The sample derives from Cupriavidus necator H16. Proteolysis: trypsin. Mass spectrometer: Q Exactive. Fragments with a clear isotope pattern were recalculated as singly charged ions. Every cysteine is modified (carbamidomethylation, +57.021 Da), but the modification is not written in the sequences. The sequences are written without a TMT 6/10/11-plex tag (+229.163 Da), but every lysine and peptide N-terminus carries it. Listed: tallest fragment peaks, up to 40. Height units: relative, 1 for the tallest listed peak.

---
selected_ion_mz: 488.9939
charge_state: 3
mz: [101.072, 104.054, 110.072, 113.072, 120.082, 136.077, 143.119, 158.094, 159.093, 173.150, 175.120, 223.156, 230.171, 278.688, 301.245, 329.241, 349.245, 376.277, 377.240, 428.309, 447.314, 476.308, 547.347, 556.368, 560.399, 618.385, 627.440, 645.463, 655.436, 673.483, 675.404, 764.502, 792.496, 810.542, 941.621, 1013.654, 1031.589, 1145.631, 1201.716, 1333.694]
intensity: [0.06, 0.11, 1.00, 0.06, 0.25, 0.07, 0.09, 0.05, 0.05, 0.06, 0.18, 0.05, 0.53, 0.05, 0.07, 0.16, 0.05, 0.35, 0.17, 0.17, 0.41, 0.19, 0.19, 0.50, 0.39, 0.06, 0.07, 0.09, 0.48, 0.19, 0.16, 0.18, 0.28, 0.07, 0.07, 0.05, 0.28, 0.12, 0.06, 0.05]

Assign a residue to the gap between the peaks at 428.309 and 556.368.
The two peaks differ by 128.059; this matches glutamine (Q), residue mass 128.059.

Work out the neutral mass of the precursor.
Evaluating 3 × (m/z − 1.00728) gives 1463.960 Da.

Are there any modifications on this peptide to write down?
No, nothing to report.

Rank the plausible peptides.
VVQVHLLAK - 99%

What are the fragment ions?
376.277 [y1] | 447.314 [y2] | 560.399 [y3] | 673.483 [y4] | 810.542 [y5] | 329.241 [b1] | 428.309 [b2] | 556.368 [b3] | 655.436 [b4] | 792.496 [b5] | 301.245 [a1] | 627.440 [a4] | 764.502 [a5] | 101.072 [Q immonium] | 110.072 [H immonium] | 230.171 [intact tag]